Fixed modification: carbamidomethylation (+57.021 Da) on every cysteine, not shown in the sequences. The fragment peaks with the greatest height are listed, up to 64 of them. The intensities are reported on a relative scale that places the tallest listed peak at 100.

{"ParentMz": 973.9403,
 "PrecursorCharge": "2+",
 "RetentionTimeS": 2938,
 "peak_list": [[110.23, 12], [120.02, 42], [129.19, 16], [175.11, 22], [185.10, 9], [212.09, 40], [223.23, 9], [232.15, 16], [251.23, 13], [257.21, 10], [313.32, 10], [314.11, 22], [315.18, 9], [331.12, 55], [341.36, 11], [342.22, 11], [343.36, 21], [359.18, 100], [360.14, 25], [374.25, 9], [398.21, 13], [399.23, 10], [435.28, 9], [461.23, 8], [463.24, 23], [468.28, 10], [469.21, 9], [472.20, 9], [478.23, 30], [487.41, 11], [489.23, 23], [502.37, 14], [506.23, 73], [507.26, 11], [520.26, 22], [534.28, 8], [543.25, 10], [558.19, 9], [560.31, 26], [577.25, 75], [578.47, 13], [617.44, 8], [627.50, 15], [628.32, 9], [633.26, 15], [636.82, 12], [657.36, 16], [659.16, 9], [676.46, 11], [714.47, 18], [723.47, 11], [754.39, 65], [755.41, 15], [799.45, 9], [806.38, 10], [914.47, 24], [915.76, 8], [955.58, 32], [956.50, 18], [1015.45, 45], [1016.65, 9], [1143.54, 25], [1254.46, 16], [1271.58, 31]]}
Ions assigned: y1 +R 175.11; y2 +G 232.15; y4 +CQ 520.26; y5 +H 657.36; y6 +P 754.39; y8 +TC 1015.45; y9 +Q 1143.54; y10 +Q 1271.58; b2 +[Delta:H(2)C(2)]-QG 212.09; b3 +F 359.18; b4 +F 506.23; b5 +A 577.25; b6 +V 676.46; b12^2 714.47; b4-NH3 489.23; b5-NH3 560.31; a3 331.12; a4 478.23; y3-H2O or b3-NH3 342.22; y7 or b8-H2O 914.47; imm(H) 110.23; imm(F) 120.02; b4 13C 507.26; y6 13C 755.41
Peptide candidates:
1) [Delta:H(2)C(2)]-QGFFAVQQTCPHCQGR (strong)
Modifications: an acetaldehyde adduct on the N-terminus | Precursor mass error: -0.8 ppm | Share of listed intensity explained: 62% | Bonds covered: 12 of 15 | Observed mass: 1945.866 Da | Residues the ladder does not order: Q1-G2, T9-C10, C13-Q14

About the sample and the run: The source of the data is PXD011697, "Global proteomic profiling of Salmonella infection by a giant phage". Organism of origin: Salmonella phage SPN3US. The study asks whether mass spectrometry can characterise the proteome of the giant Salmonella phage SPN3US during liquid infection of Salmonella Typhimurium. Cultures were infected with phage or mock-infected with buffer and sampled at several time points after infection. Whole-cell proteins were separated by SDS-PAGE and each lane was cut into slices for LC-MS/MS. Sample conditions: material: cells; medium: M9CA medium with glucose. The protease here was trypsin. Acquired on Orbitrap Fusion Lumos. The fragment scans are low resolution (about ±0.5 m/z).